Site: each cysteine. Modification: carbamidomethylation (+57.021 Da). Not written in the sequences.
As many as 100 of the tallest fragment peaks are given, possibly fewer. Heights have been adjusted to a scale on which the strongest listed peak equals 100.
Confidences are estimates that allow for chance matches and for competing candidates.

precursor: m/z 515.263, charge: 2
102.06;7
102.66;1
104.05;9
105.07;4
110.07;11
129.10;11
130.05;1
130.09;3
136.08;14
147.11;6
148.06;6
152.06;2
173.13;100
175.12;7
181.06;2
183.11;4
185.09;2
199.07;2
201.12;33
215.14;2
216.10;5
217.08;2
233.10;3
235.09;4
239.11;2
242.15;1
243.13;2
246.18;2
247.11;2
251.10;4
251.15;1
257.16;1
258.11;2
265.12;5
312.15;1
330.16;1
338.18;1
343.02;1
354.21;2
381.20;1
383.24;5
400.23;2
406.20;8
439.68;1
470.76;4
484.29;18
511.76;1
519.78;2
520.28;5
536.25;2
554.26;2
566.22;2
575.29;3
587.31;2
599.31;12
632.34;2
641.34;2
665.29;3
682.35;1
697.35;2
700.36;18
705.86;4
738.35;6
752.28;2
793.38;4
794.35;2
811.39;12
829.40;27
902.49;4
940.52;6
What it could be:
#1 SLETN[Deamidated]THVK (0.99)
Bond coverage: 7 of 8; Source protein: Tropomodulin-2 (Tmod2, Q9JKK7); Position in protein: 221-229; Precursor neutral mass: 1028.511 Da
Identified fragments:
102.06: immonium E
110.07: immonium H
129.10: y(1)-H2O
130.09: y(1)-NH3
147.11: y(1)
173.13: a(2)
183.11: b(2)-H2O
199.07: internal TN[Deamidated]-H2O
201.12: b(2)
215.14: internal LE-CO
217.08: internal TN[Deamidated]
239.11: internal TH
243.13: internal LE
246.18: y(2)
312.15: b(3)-H2O
330.16: b(3)
338.18: internal THV
383.24: y(3)
406.20: y(7)-H2O 2+
484.29: y(4)
599.31: y(5)
682.35: y(6)-H2O
700.36: y(6)
811.39: y(7)-H2O
829.40: y(7)

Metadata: Organism: Mus musculus. Sample conditions: material: brain lysate; extract: RNA pulldown eluate (biotin elution). The protease used was trypsin. Which instrument? Q Exactive HF.